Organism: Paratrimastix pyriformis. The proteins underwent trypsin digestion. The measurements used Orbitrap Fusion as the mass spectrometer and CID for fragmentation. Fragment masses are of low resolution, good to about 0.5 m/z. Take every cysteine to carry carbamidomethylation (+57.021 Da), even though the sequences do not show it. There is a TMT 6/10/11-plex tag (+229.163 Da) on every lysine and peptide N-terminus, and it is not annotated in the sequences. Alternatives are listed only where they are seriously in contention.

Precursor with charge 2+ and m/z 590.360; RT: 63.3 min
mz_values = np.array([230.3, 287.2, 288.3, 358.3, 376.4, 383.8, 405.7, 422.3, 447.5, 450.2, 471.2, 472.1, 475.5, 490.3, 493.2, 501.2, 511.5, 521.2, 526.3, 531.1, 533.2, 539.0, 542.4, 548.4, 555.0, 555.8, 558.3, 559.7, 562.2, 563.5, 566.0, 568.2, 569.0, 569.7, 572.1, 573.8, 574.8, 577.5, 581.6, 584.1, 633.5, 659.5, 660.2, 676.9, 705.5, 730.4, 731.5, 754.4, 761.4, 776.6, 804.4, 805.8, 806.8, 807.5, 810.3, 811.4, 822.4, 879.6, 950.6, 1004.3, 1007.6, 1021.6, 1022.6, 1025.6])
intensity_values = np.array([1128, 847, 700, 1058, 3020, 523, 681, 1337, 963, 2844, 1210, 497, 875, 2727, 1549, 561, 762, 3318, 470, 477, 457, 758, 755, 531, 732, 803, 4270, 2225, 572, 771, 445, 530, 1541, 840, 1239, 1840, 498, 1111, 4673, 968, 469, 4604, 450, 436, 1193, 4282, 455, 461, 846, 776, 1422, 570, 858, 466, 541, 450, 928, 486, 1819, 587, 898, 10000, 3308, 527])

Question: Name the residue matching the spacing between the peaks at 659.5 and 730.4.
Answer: The gap is 70.9, which matches alanine (A), residue mass 71.0.

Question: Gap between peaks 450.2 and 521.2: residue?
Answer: The interval measures 71.0 and matches alanine (A), residue mass 71.0.

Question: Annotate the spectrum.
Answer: y1-H2O (358.3), y1 (376.4), a2 (422.3), b2 (450.2), a3 (493.2), b3 (521.2), precursor-H2O^2 (581.6), y4 (659.5), b5 (705.5), y5 (730.4), y5+i (731.5), b6 (804.4)

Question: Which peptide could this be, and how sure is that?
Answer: YGAPSVK, probability 95%